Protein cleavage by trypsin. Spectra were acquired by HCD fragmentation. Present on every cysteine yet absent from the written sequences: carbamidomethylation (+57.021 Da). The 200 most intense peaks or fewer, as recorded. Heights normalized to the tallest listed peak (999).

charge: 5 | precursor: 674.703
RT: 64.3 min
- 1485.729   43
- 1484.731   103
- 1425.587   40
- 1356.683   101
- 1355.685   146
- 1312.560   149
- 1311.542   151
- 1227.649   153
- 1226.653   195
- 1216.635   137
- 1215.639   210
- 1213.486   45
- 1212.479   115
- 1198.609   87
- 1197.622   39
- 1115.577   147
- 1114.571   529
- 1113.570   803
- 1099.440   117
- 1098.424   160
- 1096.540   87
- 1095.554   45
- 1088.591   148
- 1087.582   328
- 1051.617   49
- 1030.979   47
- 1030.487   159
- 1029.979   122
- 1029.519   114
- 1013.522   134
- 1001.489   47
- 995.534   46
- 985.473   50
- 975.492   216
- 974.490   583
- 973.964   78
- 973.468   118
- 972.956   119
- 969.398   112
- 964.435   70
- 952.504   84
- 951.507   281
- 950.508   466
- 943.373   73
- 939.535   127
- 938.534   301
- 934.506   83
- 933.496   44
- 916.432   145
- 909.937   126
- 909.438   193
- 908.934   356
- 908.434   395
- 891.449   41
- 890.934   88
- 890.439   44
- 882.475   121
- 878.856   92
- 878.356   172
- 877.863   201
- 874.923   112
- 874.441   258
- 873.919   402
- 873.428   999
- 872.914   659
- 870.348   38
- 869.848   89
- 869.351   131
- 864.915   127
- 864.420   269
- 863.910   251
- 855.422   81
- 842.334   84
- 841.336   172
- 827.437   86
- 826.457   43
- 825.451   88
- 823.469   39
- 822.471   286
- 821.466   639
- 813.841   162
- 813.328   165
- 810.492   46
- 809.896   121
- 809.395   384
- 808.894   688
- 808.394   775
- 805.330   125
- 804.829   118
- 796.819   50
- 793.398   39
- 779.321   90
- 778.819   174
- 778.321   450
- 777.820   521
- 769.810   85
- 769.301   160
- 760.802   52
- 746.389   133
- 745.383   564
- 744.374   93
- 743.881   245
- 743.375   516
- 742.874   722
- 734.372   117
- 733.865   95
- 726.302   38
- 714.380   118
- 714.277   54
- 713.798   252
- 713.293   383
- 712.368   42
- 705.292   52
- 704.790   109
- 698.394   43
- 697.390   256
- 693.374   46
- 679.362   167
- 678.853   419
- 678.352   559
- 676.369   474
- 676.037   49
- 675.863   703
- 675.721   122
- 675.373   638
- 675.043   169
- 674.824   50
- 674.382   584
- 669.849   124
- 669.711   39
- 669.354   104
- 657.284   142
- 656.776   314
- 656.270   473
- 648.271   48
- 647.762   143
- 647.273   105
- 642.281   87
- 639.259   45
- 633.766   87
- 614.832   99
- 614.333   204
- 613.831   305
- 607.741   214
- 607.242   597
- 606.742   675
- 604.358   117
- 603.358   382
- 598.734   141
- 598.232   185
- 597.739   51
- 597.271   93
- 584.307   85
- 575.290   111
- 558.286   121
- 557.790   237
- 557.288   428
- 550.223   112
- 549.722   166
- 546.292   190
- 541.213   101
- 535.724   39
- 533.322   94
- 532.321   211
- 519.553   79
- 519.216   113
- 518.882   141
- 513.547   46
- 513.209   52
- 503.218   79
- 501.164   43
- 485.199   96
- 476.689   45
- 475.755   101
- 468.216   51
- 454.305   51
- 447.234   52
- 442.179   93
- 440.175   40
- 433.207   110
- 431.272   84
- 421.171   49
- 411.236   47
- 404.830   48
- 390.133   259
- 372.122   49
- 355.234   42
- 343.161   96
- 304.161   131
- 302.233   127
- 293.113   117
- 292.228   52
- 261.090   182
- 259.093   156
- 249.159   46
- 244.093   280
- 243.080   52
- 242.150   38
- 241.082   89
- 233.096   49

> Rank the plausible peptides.
SKDHEEDQENVNEAEMEEIYEFAATQRK, probability 99%

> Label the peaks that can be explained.
- y3, 431.272
- y4, 532.321
- y5, 603.358
- y7, 821.466
- y7²⁺, 411.236
- y8, 950.508
- y8²⁺, 475.755
- y9, 1113.570
- y9²⁺, 557.288
- y10, 1226.653
- y10²⁺, 613.831
- y11, 1355.685
- y11²⁺, 678.352
- y12, 1484.731
- y12²⁺, 742.874
- y13²⁺, 808.394
- y14²⁺, 872.914
- y15²⁺, 908.434
- y16²⁺, 972.956
- y17²⁺, 1029.979
- b4, 468.216
- b5, 597.271
- b6, 726.302
- b7, 841.336
- b7²⁺, 421.171
- b8, 969.398
- b8²⁺, 485.199
- b9, 1098.424
- b9²⁺, 549.722
- b10, 1212.479
- b10²⁺, 606.742
- b10³⁺, 404.830
- b11, 1311.542
- b11²⁺, 656.270
- b12, 1425.587
- b12²⁺, 713.293
- b13²⁺, 777.820
- b13³⁺, 518.882
- b14²⁺, 813.328
- b15²⁺, 877.863
- b16²⁺, 943.373
- y9-H2O, 1095.554
- y9-NH3, 1096.540
- y11-H2O²⁺, 669.354
- y12-H2O²⁺, 733.865
- y14-H2O²⁺, 863.910
- y16-NH3²⁺, 964.435
- b8-NH3²⁺, 476.689
- b9-NH3²⁺, 541.213
- b10-H2O²⁺, 597.739
- b10-NH3²⁺, 598.232
- b11-H2O²⁺, 647.273
- b11-NH3²⁺, 647.762
- b12-NH3²⁺, 704.790
- b13-NH3²⁺, 769.301
- b14-NH3²⁺, 804.829
- b15-NH3²⁺, 869.351
- internal-EM-CO, 233.096
- internal-EE-H2O, 241.082
- internal-EM-H2O, 243.080
- internal-DQ, 244.093
- internal-EE, 259.093
- internal-EM, 261.090
- internal-YE, 293.113
- internal-ENV, 343.161
- internal-EME-H2O, 372.122
- internal-EME, 390.133
- internal-MEEI, 503.218
- b13³⁺ M+1, 519.216
- b13³⁺ M+2, 519.553
- y4 M+1, 533.322
- b9²⁺ M+1, 550.223
- y9²⁺ M+1, 557.790
- b10-NH3²⁺ M+1, 598.734
- y5 M+1, 604.358
- b10²⁺ M+1, 607.242
- b10²⁺ M+2, 607.741
- y10²⁺ M+1, 614.333
- y10²⁺ M+2, 614.832
- b11²⁺ M+1, 656.776
- b11²⁺ M+2, 657.284
- y11²⁺ M+1, 678.853
- b12-NH3²⁺ M+1, 705.292
- b12²⁺ M+1, 713.798
- y12-H2O²⁺ M+1, 734.372
- y12²⁺ M+1, 743.375
- y12²⁺ M+2, 743.881
- b13-NH3²⁺ M+1, 769.810
- b13²⁺ M+1, 778.321
- b13²⁺ M+2, 778.819
- b13²⁺ M+3, 779.321
- b14-NH3²⁺ M+1, 805.330
- y13²⁺ M+1, 808.894
- y13²⁺ M+2, 809.395
- y13²⁺ M+3, 809.896
- y7 M+1, 822.471
- y7 M+2, 823.469
- b7 M+1, 842.334
- b15-NH3²⁺ M+1, 869.848
- b15-NH3²⁺ M+2, 870.348
- y15²⁺ M+1, 908.934
- y15²⁺ M+2, 909.438
- y15²⁺ M+3, 909.937
- y8 M+1, 951.507
- y8 M+2, 952.504
- y17²⁺ M+1, 1030.487
- y9 M+1, 1114.571
- y9 M+2, 1115.577
- b10 M+1, 1213.486
- y10 M+1, 1227.649
- y11 M+1, 1356.683
- y12 M+1, 1485.729